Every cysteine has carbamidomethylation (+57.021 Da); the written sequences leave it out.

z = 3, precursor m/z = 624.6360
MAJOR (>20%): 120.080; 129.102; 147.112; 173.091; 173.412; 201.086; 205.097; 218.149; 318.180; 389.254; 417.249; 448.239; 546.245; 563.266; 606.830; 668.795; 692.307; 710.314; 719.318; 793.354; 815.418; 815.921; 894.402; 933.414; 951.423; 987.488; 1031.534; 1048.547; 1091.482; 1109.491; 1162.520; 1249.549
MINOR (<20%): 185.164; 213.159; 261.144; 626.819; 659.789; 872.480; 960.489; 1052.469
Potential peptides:
1) FGIVTSSAGTGTTEDTEAK (99%)
Matched intensity: 70% | Bond coverage: 13 of 18 | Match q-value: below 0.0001 | From protein: SAP domain-containing ribonucleoprotein (SARNP, P82979) | Species: Homo sapiens | Measured neutral mass: 1870.886 Da | Stretches of unproven order: F1-G2, T5-A8, T16-E17
Matched peaks: 120.080: imm F | 129.102: y1-H2O | 147.112: y1 | 173.091: int EA-CO | 185.164: int IV-CO | 201.086: int EA | 205.097: b2 | 213.159: int IV | 218.149: y2 | 318.180: b3 | 389.254: a4 | 417.249: b4 | 448.239: y4 | 563.266: y5 | 668.795: y14-H2O²⁺ | 692.307: y6 | 719.318: y15-H2O²⁺ | 793.354: y7 | 894.402: y8 | 933.414: y9-H2O | 951.423: y9 | 1052.469: y10 | 1091.482: y11-H2O | 1109.491: y11 | 1162.520: y12-H2O | 1249.549: y13-H2O

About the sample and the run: The sample analysed here came from Homo sapiens. Enzymatic digestion was performed using trypsin. The mass spectrometer used was Orbitrap Fusion, with HCD as the fragmentation method.